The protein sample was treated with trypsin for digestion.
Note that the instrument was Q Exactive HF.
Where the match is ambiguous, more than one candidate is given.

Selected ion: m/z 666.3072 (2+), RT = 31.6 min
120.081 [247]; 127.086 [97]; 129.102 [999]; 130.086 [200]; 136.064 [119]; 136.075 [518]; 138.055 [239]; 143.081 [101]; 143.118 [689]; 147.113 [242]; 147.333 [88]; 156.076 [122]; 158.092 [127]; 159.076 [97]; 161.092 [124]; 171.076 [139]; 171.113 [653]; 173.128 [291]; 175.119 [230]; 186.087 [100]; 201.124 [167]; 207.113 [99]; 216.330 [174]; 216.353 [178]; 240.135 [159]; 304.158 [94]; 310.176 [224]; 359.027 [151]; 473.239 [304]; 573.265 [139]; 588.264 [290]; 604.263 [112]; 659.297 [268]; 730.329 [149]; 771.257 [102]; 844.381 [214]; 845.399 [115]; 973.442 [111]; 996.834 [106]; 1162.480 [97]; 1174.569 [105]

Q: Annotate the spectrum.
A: 129.102 (y1-H2O), 143.118 (a2), 171.113 (b2), 136.075 (imm Y), 473.239 (y3), 588.264 (y4), 659.297 (y5), 147.113 (y1), 310.176 (y2), 844.381 (y7), 130.086 (y1-NH3), 240.135 (b3-H2O), 730.329 (y6), 158.092 (internal NA-CO), 143.081 (internal AA), 186.087 (internal NA), 159.076 (internal AS)

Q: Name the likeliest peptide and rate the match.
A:
1. VASTENAADYYK 99%

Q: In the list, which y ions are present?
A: y1, y2, y3, y4, y5, y6 and y7.